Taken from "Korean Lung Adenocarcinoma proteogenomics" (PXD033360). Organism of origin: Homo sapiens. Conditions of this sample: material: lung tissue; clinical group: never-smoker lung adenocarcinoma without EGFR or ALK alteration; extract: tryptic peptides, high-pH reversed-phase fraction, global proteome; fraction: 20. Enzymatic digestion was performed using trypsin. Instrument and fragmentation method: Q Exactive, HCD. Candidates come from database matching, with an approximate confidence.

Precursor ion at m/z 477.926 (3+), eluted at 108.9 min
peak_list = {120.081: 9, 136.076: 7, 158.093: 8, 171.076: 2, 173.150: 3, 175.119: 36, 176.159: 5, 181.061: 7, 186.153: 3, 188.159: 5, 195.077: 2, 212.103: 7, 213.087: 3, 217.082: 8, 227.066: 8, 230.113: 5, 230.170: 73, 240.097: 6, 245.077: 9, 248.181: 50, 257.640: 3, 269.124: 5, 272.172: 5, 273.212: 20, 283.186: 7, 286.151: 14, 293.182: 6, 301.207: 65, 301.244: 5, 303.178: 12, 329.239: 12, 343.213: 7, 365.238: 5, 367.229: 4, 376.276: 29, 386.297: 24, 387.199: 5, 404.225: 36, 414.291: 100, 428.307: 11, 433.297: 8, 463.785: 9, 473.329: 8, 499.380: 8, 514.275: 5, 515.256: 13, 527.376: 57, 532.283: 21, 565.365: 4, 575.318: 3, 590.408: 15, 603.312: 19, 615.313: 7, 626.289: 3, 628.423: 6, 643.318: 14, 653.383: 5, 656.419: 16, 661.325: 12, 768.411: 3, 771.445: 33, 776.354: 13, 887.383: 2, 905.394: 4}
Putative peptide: (tmt)-AILEDEQTQR
Confidence: 99%
Modifications: a TMT 6/10/11-plex tag on the N-terminus
Molecular formula: C57[13C]4H103N16[15N]O22
Calculated mass: 1430.7568 Da
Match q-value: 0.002
Specificity: one end was not made by the enzyme
Residues whose order the peaks leave open: none
Labelled peaks:
y1-NH3: 158.093
y1: 175.119
internal-QT-H2O: 212.103
internal-ED-CO: 217.082
internal-ED-H2O: 227.066
internal-QT: 230.113
whole tag: 230.170
internal-ED: 245.077
y4-H2O^2: 257.640
a1: 273.212
y2-NH3: 286.151
b1: 301.207
y2: 303.178
a2: 386.297
y3-NH3: 387.199
y3: 404.225
b2: 414.291
a3: 499.380
y4-H2O: 514.275
y4-NH3: 515.256
b3: 527.376
y4: 532.283
a4: 628.423
y5-H2O: 643.318
b4: 656.419
y5: 661.325
b5: 771.445
y6: 776.354
y7-H2O: 887.383
y7: 905.394